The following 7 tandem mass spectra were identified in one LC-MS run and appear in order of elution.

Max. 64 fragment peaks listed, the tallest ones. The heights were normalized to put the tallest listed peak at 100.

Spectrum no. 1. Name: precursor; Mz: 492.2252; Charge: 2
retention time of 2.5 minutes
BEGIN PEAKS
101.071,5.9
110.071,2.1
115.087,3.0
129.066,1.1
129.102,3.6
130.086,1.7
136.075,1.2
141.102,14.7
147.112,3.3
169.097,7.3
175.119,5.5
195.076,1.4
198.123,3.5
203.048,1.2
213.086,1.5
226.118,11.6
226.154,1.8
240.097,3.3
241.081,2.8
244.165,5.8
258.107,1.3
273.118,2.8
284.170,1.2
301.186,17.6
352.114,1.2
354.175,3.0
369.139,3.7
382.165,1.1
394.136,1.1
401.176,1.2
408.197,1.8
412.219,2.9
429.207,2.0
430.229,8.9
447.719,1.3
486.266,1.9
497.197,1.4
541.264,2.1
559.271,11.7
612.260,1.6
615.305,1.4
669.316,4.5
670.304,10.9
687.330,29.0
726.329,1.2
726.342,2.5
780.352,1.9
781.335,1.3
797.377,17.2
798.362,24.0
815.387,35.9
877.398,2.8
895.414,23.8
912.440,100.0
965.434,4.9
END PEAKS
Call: [Gln->pyro-Glu]-QEQETTHK
Conf.: probable
Next best: -
Calculated mass: 982.4356 Da
Bond coverage: 5 of 7
Fragment ions: 101.071 (immonium Q) | 110.071 (immonium H) | 129.102 (y1-H2O+) | 130.086 (y1-NH3+) | 147.112 (y1+) | 213.086 (a2+) | 241.081 (b2+) | 284.170 (y2+) | 352.114 (b3-NH3+) | 369.139 (b3+) | 486.266 (y4+) | 615.305 (y5+) | 726.342 (y6-NH3+)
Looks chimeric with: APQQEEGPK (2+, m/z 492.24): 169.097 (b2+) | 244.165 (y2+) | 301.186 (y3+) | 430.229 (y4+) | 559.271 (y5+) | 687.330 (y6+) | 815.387 (y7+) | 912.440 (y8+)

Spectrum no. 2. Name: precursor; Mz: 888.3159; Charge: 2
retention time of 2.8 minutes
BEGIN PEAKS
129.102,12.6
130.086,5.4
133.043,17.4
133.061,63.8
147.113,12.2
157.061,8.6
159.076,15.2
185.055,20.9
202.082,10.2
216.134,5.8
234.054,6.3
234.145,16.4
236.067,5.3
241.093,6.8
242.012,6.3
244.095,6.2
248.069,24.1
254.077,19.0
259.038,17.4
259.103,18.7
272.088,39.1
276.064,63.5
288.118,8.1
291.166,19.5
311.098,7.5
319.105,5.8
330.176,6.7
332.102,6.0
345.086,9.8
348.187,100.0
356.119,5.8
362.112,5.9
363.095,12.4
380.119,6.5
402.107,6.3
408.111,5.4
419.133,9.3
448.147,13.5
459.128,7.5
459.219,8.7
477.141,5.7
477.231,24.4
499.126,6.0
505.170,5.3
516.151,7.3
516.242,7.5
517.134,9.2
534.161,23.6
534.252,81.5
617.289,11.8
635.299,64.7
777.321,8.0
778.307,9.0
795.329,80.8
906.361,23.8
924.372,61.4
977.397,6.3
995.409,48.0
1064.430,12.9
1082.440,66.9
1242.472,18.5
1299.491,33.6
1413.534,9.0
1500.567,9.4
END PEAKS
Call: DC[Carbamidomethyl]SNGC[Carbamidomethyl]SAEC[Carbamidomethyl]TGEGGSK
Conf.: confident
Next best: -
Calculated mass: 1774.6193 Da
Bond coverage: 15 of 16
Fragment ions: 129.102 (y1-H2O+) | 130.086 (y1-NH3+) | 133.043 (immonium C(cam)) | 147.113 (y1+) | 159.076 (int. SA) | 202.082 (int. SN) | 216.134 (y2-H2O+) | 234.145 (y2+) | 241.093 (int. SNG-H2O) | 244.095 (int. GEG) | 248.069 (a2+) | 259.103 (int. SNG) | 276.064 (b2+) | 288.118 (int. SAE) | 291.166 (y3+) | 319.105 (int. C[Carbamidomethyl]SA) | 330.176 (y4-H2O+) | 332.102 (int. NGC[Carbamidomethyl]) | 345.086 (b3-H2O+) | 348.187 (y4+) | 362.112 (int. C[Carbamidomethyl]SN) | 363.095 (b3+) | 419.133 (int. C[Carbamidomethyl]SNG) | 448.147 (int. C[Carbamidomethyl]SAE) | 459.128 (b4-H2O+) | 459.219 (y5-H2O+) | 477.141 (b4+) | 477.231 (y5+) | 516.151 (b5-H2O+) | 516.242 (y6-H2O+) | 517.134 (b5-NH3+) | 534.161 (b5+) | 534.252 (y6+) | 617.289 (y7-H2O+) | 635.299 (y7+) | 777.321 (y8-H2O+) | 778.307 (y8-NH3+) | 795.329 (y8+) | 906.361 (y9-H2O+) | 924.372 (y9+) | 977.397 (y10-H2O+) | 995.409 (y10+) | 1064.430 (y11-H2O+) | 1082.440 (y11+) | 1242.472 (y12+) | 1299.491 (y13+) | 1413.534 (y14+) | 1500.567 (y15+)

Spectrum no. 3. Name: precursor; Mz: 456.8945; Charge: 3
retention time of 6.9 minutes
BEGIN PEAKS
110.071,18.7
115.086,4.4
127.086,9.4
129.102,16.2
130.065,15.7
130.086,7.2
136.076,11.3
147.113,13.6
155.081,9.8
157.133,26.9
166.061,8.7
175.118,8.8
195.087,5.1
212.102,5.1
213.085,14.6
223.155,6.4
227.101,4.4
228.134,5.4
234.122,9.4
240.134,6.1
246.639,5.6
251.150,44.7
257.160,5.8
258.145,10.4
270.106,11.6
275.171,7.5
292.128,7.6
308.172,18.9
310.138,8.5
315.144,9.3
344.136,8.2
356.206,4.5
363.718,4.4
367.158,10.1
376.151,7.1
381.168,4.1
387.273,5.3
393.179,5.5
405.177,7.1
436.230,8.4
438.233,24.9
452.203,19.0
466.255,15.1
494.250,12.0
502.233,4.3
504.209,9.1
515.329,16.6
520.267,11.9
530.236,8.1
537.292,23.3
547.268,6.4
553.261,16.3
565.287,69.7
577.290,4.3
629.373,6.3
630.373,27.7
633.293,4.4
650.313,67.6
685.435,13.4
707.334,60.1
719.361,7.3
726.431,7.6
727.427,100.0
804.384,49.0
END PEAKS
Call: LHGWAPGPDYQK
Conf.: confident
Next best: -
Calculated mass: 1367.6622 Da
Bond coverage: 10 of 11
Fragment ions: 110.071 (immonium H) | 127.086 (int. PG-CO) | 129.102 (y1-H2O+) | 130.086 (y1-NH3+) | 136.076 (immonium Y) | 147.113 (y1+) | 155.081 (int. PG) | 195.087 (int. HG) | 213.085 (int. PD) | 223.155 (a2+) | 251.150 (b2+) | 257.160 (y2-H2O+) | 258.145 (y2-NH3+) | 270.106 (int. GPD) | 275.171 (y2+) | 292.128 (int. YQ) | 308.172 (b3+) | 315.144 (int. GWA) | 367.158 (int. PGPD) | 376.151 (int. PDY) | 381.168 (int. HGW) | 438.233 (y3+) | 452.203 (int. HGWA) | 466.255 (a4+) | 494.250 (b4+) | 504.209 (int. PDYQ) | 537.292 (a5+) | 553.261 (y4+) | 565.287 (b5+) | 633.293 (y5-NH3+) | 650.313 (y5+) | 707.334 (y6+) | 719.361 (b7+) | 804.384 (y7+)

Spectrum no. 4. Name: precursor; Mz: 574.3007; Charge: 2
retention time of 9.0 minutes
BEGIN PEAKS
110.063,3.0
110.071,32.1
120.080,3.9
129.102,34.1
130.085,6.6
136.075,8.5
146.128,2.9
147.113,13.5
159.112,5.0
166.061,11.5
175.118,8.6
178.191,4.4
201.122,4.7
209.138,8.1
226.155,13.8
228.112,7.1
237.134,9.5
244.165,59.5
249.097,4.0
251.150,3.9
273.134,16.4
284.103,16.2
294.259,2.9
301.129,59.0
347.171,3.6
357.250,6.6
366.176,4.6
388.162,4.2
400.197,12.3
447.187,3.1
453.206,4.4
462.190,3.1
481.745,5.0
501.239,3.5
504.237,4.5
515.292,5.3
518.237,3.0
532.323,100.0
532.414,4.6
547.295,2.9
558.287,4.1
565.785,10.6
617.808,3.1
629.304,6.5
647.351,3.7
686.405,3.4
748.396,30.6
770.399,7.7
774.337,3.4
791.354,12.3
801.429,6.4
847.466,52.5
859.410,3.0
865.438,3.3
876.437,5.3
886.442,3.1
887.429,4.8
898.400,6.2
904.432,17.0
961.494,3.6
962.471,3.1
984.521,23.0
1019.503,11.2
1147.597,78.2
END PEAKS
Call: YHVTDPFIR
Conf.: confident
Next best: -
Calculated mass: 1146.5822 Da
Bond coverage: 6 of 8
Fragment ions: 110.071 (immonium H) | 120.080 (immonium F) | 136.075 (immonium Y) | 175.118 (y1+) | 201.122 (int. VT) | 209.138 (int. HV-CO) | 237.134 (int. HV) | 273.134 (a2+) | 301.129 (b2+) | 400.197 (b3+) | 453.206 (int. HVTD) | 515.292 (y4-NH3+) | 532.323 (y4+) | 565.785 (precursor-NH3++) | 647.351 (y5+) | 748.396 (y6+) | 847.466 (y7+) | 984.521 (y8+)

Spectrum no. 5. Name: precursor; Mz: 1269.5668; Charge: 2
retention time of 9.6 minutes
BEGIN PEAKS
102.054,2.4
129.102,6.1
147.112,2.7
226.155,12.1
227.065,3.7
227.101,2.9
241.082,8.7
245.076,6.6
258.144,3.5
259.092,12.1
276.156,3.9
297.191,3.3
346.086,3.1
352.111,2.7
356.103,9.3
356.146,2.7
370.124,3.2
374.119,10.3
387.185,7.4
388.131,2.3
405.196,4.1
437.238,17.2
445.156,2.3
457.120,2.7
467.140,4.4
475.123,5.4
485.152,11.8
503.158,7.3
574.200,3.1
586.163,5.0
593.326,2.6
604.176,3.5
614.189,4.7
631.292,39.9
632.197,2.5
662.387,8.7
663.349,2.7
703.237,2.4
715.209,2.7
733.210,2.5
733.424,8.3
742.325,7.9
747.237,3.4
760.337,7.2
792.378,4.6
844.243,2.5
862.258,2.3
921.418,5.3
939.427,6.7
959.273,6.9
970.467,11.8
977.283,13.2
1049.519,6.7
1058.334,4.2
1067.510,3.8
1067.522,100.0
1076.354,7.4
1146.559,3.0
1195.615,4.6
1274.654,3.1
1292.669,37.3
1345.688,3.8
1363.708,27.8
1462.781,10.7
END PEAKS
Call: EDEEEDDDVVAPKPPIEPEEEK
Conf.: confident
Next best: -
Calculated mass: 2537.1181 Da
Bond coverage: 18 of 21
Fragment ions: 102.054 (a1+) | 129.102 (y1-H2O+) | 147.112 (y1+) | 226.155 (int. PK) | 227.065 (b2-H2O+) | 227.101 (int. EP) | 241.082 (int. EE-H2O) | 245.076 (b2+) | 258.144 (y2-H2O+) | 259.092 (int. EE) | 276.156 (y2+) | 297.191 (int. APK) | 346.086 (int. DDD) | 356.103 (b3-H2O+) | 356.146 (int. EPE) | 374.119 (b3+) | 387.185 (y3-H2O+) | 405.196 (y3+) | 437.238 (int. PPIE) | 445.156 (int. DDDV) | 485.152 (b4-H2O+) | 503.158 (b4+) | 614.189 (b5-H2O+) | 631.292 (y5+) | 632.197 (b5+) | 662.387 (int. PKPPIE) | 742.325 (y6-H2O+) | 747.237 (b6+) | 760.337 (y6+) | 844.243 (b7-H2O+) | 862.258 (b7+) | 959.273 (b8-H2O+) | 970.467 (y8+) | 977.283 (b8+) | 1049.519 (y9-H2O+) | 1058.334 (b9-H2O+) | 1067.522 (y9+) | 1076.354 (b9+) | 1195.615 (y10+) | 1274.654 (y11-H2O+) | 1292.669 (y11+) | 1345.688 (y12-H2O+) | 1363.708 (y12+) | 1462.781 (y13+)

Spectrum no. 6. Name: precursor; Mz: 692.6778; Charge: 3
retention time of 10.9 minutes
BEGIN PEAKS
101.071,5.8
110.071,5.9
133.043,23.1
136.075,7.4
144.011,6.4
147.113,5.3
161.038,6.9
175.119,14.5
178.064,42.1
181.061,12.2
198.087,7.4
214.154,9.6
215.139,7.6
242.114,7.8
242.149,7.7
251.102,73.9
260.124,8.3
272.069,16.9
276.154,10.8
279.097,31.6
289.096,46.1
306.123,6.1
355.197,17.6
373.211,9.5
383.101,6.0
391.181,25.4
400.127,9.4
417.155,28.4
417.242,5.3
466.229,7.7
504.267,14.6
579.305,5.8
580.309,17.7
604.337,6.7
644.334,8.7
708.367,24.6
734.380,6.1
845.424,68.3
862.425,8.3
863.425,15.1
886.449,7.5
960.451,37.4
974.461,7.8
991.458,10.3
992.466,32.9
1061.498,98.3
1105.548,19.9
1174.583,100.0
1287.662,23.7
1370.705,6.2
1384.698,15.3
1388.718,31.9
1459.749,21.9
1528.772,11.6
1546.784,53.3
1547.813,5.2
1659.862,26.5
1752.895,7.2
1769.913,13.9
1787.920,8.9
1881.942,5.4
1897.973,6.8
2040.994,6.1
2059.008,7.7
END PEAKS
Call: C[Carbamidomethyl]QQLSATILTDHQYLER
Conf.: confident
Next best: -
Calculated mass: 2075.0106 Da
Bond coverage: 14 of 16
Fragment ions: 101.071 (immonium Q) | 110.071 (immonium H) | 133.043 (a1+) | 136.075 (immonium Y) | 175.119 (y1+) | 214.154 (int. QL-CO) | 215.139 (int. TI) | 242.114 (int. SAT-H2O) | 242.149 (int. QL) | 260.124 (int. SAT) | 272.069 (b2-NH3+) | 289.096 (b2+) | 400.127 (b3-NH3+) | 417.155 (b3+) | 417.242 (y3+) | 580.309 (y4+) | 644.334 (y10++) | 708.367 (y5+) | 845.424 (y6+) | 960.451 (y7+) | 1061.498 (y8+) | 1174.583 (y9+) | 1287.662 (y10+) | 1370.705 (y11-H2O+) | 1388.718 (y11+) | 1459.749 (y12+) | 1528.772 (y13-H2O+) | 1546.784 (y13+) | 1659.862 (y14+) | 1769.913 (y15-H2O+) | 1787.920 (y15+) | 1897.973 (y16-H2O+)

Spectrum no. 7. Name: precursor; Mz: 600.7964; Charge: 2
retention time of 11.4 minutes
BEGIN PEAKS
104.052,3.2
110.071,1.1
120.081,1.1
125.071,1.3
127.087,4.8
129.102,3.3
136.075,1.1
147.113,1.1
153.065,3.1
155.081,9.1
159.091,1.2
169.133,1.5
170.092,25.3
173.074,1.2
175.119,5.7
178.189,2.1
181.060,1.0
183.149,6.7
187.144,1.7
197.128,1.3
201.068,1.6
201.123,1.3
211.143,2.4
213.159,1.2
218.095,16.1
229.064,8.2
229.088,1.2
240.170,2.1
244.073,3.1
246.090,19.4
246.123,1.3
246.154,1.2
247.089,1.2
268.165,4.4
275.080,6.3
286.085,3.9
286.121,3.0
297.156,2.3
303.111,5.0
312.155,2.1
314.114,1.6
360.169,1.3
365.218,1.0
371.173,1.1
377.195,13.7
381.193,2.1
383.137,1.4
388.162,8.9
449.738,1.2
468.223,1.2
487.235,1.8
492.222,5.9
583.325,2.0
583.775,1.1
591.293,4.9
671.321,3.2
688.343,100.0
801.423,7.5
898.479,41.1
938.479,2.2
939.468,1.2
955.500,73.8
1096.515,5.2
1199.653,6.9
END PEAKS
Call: NMGPLPVDMAR
Conf.: confident
Next best: -
Calculated mass: 1199.5791 Da
Bond coverage: 9 of 10
Fragment ions: 104.052 (immonium M) | 127.087 (int. GP-CO) | 155.081 (int. GP) | 169.133 (int. PV-CO) | 175.119 (y1+) | 183.149 (int. PL-CO) | 197.128 (int. PV) | 211.143 (int. PL) | 218.095 (a2+) | 229.064 (b2-NH3+) | 246.090 (b2+) | 246.154 (y2+) | 268.165 (int. GPL) | 286.085 (b3-NH3+) | 286.121 (int. MGP) | 303.111 (b3+) | 312.155 (int. PVD) | 360.169 (y3-NH3+) | 365.218 (int. GPLP) | 377.195 (y3+) | 383.137 (b4-NH3+) | 449.738 (y8++) | 492.222 (y4+) | 591.293 (y5+) | 671.321 (y6-NH3+) | 688.343 (y6+) | 801.423 (y7+) | 898.479 (y8+) | 938.479 (y9-NH3+) | 955.500 (y9+)

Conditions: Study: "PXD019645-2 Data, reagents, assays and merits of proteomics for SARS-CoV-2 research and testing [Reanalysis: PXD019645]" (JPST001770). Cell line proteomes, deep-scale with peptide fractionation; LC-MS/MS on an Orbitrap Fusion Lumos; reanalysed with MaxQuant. Proteins were subjected to digestion with trypsin. The mass spectrometer was Orbitrap Fusion Lumos.